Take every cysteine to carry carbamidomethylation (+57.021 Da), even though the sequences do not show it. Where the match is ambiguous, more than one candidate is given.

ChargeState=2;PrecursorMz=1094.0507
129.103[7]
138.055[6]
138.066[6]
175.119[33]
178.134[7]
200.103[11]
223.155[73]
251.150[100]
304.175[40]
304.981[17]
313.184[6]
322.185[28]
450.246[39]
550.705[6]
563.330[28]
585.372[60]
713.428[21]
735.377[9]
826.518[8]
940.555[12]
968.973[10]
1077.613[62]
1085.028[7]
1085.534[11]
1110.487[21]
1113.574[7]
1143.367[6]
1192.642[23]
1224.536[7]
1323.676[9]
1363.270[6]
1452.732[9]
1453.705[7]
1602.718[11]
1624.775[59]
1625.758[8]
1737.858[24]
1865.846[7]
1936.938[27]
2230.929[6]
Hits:
1. HLAQIGDEMDHNIQPTLVR [0.99]
Mods: none
Molecular formula: C93H151N29O30S
Theoretical neutral mass: 2186.0902 Da
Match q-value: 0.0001
Source protein: BH3-interacting domain death agonist (Bid, P70444)
Protein positions: 89-107
Taxon: Mus musculus
Neutral mass: 2186.087 Da
Order taken from the database: H1-L2, G6-D7, P15-V18
Ion assignments: 175.119 is y1 | 585.372 is y5 | 713.428 is y6 | 826.518 is y7 | 940.555 is y8 | 1077.613 is y9 | 1192.642 is y10 | 1323.676 is y11 | 1452.732 is y12 | 1624.775 is y14 | 1737.858 is y15 | 1936.938 is y17 | 968.973 is y17++ | 251.150 is b2 | 322.185 is b3 | 450.246 is b4 | 563.330 is b5 | 735.377 is b7 | 1110.487 is b10 | 1602.718 is b14 | 304.175 is b3-H2O | 223.155 is a2 | 1085.534 is precursor-NH3++ | 200.103 is int(AQ) | 313.184 is int(LAQ)

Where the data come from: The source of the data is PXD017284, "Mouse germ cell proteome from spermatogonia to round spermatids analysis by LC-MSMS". Derived from Mus musculus. Conditions of this sample: material: male germ cells; fraction: fraction 2. The peptides result from digestion with trypsin. MS instrument: Q Exactive HF | fragmentation: HCD.